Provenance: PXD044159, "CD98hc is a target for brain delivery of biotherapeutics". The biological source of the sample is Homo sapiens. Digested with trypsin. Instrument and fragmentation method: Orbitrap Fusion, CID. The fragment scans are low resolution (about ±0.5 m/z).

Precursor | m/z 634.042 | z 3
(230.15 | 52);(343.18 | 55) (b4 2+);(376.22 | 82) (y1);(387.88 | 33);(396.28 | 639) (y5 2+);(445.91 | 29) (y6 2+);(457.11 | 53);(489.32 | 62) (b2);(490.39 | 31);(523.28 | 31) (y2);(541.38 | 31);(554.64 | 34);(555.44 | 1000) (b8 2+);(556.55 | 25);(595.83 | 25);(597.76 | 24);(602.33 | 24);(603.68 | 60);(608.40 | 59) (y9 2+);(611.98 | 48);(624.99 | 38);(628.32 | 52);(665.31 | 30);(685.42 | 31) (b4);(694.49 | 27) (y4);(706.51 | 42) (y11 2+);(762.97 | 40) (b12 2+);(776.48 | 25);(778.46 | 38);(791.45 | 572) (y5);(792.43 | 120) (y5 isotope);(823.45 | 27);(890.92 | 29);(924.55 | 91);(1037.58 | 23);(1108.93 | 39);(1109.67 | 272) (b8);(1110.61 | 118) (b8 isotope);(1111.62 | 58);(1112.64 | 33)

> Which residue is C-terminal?
Lysine (K).

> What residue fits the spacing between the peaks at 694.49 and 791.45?
The two peaks differ by 96.96; this matches proline (P), residue mass 97.05.

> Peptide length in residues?
Its length is 13 residues.

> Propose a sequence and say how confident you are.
{"MK[TMT6plex]PVPDLVPGNFK[TMT6plex]": "very high"}

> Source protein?
Fibrinogen alpha chain (FGA, P02671), residues 226 to 238.